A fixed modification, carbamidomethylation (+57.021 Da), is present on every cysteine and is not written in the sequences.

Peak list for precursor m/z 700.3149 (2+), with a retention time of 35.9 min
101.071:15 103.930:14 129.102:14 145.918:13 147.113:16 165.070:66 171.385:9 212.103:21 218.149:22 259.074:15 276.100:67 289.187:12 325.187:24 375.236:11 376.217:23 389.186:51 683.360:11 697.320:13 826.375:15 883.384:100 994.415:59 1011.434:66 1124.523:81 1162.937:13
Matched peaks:
mz,ion
883.384,y9
1124.523,y11
276.100,b2
1011.434,y10
994.415,y10-NH3
389.186,b3
325.187,b3-CH4SO
376.217,y4
218.149,y2
212.103,b2-CH4SO
147.113,y1
826.375,y8
101.071,Q immonium
259.074,b2-NH3
129.102,y1-H2O
697.320,y7
289.187,y3
Call: M[Oxidation]QLQGEM[Dioxidation]SASAAK
Confidence in the match: high, 85%
Other candidates: none in contention
Modifications: oxidation on M1 and dioxidation on M7; Calculated monoisotopic mass: 1398.6119 Da; Precursor error: +2.4 ppm; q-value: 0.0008; Source protein: Mitochondrial oxaloacetate transport protein (OAC1, P32332); Precursor neutral mass: 1398.615 Da

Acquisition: The origin of the sample is Saccharomyces cerevisiae. Digestion was done with trypsin. Recorded on Orbitrap Exploris 480.